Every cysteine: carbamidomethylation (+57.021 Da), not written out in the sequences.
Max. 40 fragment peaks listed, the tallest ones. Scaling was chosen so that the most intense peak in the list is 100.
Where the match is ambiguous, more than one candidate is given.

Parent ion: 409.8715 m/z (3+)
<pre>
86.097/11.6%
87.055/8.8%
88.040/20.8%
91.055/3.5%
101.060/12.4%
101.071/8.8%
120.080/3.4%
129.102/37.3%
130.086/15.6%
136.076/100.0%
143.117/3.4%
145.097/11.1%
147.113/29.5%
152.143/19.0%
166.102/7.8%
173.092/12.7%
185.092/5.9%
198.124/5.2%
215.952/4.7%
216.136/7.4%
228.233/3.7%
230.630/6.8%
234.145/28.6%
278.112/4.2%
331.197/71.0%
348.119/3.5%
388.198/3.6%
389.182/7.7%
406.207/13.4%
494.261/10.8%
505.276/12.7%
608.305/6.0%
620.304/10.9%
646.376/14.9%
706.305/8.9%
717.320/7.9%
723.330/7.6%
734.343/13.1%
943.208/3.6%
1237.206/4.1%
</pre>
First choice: KYNVDNYPSK (almost certain)
Formula: C55H82N14O18 | Explained intensity: 77% | Cleavages seen: 7 of 9 | Neutral mass: 1226.593 Da
Labelled peaks: imm N 87.055; imm D 88.040; y1-H2O 129.102; y1-NH3 130.086; imm Y 136.076; y1 147.113; y3²⁺ 166.102; int. PS 185.092; y2-H2O 216.136; y2 234.145; int. YN 278.112; y3 331.197; b3-H2O 388.198; b3-NH3 389.182; b3 406.207; y4 494.261; b4 505.276; y5 608.305; b5 620.304; y6-NH3 706.305; b6-NH3 717.320; y6 723.330; b6 734.343

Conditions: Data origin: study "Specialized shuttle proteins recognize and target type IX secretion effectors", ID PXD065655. Organism(s): Flavobacterium johnsoniae. Proteolytic enzyme: trypsin. Data acquired on Q Exactive Plus. Multiply charged fragments may be listed at their singly charged m/z, since the data were charge-deconvoluted.